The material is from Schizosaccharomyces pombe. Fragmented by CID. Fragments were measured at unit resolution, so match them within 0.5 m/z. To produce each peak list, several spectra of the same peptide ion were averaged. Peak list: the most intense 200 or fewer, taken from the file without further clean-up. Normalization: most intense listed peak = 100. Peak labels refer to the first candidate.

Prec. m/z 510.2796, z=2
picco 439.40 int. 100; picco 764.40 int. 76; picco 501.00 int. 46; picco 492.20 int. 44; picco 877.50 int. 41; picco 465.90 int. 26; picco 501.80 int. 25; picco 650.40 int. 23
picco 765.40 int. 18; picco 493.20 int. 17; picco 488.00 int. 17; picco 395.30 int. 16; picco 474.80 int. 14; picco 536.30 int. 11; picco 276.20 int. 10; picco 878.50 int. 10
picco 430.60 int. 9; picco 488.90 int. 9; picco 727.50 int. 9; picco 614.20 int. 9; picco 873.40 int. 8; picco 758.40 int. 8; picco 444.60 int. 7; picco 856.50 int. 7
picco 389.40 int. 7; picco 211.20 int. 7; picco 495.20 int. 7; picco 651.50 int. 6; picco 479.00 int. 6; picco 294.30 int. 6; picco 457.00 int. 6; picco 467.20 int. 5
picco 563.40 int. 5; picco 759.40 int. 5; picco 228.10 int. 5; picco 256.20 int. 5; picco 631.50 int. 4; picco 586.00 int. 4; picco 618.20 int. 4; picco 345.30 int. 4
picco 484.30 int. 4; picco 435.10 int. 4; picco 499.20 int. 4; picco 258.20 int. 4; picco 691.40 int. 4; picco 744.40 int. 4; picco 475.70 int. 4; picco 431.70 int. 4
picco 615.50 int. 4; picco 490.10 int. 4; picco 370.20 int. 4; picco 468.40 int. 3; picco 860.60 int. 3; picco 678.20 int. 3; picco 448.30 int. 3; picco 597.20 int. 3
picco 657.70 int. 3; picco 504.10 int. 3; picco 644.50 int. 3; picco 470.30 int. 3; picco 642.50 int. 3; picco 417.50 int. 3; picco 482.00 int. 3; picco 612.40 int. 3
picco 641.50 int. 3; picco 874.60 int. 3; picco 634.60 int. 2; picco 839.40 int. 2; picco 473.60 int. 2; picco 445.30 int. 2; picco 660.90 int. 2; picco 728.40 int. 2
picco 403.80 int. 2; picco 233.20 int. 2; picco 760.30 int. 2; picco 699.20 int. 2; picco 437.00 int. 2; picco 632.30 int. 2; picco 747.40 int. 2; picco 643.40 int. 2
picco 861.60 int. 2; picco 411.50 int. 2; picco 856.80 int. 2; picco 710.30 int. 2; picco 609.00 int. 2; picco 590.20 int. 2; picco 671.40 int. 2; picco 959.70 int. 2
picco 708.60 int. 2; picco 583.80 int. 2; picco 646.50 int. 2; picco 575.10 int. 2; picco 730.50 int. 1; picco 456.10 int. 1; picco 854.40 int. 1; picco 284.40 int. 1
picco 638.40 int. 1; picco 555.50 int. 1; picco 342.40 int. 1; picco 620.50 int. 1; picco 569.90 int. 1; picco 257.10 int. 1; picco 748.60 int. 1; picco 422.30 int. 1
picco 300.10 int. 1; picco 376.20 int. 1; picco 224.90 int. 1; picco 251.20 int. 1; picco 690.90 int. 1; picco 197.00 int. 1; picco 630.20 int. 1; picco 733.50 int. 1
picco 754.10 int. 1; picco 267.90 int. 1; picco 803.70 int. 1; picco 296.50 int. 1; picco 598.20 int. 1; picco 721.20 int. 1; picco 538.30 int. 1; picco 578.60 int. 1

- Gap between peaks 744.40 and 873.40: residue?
  A residue mass of 129.04, that of glutamate (E), matches the observed gap of 129.00.

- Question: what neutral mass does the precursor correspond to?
  1018.545 Da, found by subtracting 1.00728 from the m/z and multiplying the difference by 2.

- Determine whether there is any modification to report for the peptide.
  No reportable modification.

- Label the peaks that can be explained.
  [(276.20, "y2+"), (389.40, "y3+"), (536.30, "y4+"), (650.40, "y5+"), (764.40, "y6+"), (877.50, "y7+"), (439.40, "y7++"), (474.80, "y8++"), (256.20, "b3+"), (370.20, "b4+"), (484.30, "b5+"), (744.40, "b7+"), (873.40, "b8+"), (258.20, "y2-H2O+"), (747.40, "y6-NH3+"), (465.90, "y8-H2O++"), (467.20, "b5-NH3+"), (856.50, "b8-NH3+"), (228.10, "a3+"), (501.00, "prec-H2O++"), (651.50, "y5+ isotope"), (748.60, "y6-NH3+ isotope"), (765.40, "y6+ isotope"), (874.60, "b8+ isotope"), (878.50, "y7+ isotope")]

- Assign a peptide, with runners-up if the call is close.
  #1 AAINNFLEK	99%

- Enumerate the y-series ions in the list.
  y2, y3, y4, y5, y6, y7 and y8.

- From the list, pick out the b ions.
  b3, b4, b5, b7 and b8.

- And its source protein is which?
  Uncharacterized membrane protein C30D10.09c (SPBC30D10.09c, O14355), residues 166 to 174.

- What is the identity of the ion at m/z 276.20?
  The signal at m/z 276.20 corresponds to y2+, namely the last 2 residues (EK), charge 1+.